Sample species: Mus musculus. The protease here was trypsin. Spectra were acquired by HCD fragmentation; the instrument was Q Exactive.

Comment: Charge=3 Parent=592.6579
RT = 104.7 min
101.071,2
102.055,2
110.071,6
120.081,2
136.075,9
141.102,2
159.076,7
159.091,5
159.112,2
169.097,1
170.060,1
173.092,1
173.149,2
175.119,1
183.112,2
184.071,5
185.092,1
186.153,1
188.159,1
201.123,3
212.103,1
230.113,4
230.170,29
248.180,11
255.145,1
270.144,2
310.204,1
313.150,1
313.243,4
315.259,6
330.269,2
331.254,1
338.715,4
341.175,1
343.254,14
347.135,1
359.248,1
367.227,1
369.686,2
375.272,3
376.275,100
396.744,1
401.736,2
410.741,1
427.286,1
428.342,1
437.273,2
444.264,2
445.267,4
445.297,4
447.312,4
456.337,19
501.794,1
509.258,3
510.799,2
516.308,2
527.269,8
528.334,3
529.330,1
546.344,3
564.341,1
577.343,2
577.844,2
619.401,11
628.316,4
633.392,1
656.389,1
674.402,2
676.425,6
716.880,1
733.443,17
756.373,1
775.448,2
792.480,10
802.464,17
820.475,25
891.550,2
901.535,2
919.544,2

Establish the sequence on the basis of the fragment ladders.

A precursor at m/z 592.6579 with charge 3+ means a neutral mass of 1774.952 Da.

In the y series, reading runs from the C-terminus and begins at water plus a proton (19.018):
y1 376.275: +357.257 = K(+229.16)
y2 527.269: +150.994 = C(+47.98)
y3 628.316: +101.047 = T
y(n) 756.373: +128.057 = a mass that would fit Q, or A + G
What is left from the last y ion to MH+: 1019.59 = a gap, left open

We read the b series from the N-terminus, starting from a proton (1.007):
b1 343.254: +342.247 = L/I with the terminal +229.16
b2 456.337: +113.083 = L/I
b3 619.401: +163.064 = Y
b4 676.425: +57.024 = G
b5 733.443: +57.018 = G
b6 820.475: +87.032 = S
b7 919.544: +99.069 = V

The complement of y 756.373 lies 101.05 from b 919.544: T

From these steps alone: [+229.1629]-LLYGGSVT<128.057>TC[+47.9847]K[+229.1629]. Any L could be I.

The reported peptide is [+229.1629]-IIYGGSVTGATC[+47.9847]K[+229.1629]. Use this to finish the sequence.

- GA: calculated 128.059, observed 128.057
Calculated mass 1774.954 Da; observed 1774.952 Da.

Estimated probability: 0.90
Annotation: imm. Y 136.075 | int TG 159.076 | int AT 173.092 | int VT-H2O 183.112 | int VT 201.123 | int TGA-H2O 212.103 | int TGA 230.113 | whole tag 230.170 | a1 315.259 | y4-H2O^2 341.175 | b1 343.254 | y1-NH3 359.248 | y5-H2O^2 369.686 | y1 376.275 | a2 428.342 | b2 456.337 | y2-H2O 509.258 | y2 527.269 | b3 619.401 | y3 628.316 | b4 676.425 | b5 733.443 | y5 756.373 | a6 792.480 | b6-H2O 802.464 | b6 820.475 | a7 891.550 | b7-H2O 901.535 | b7 919.544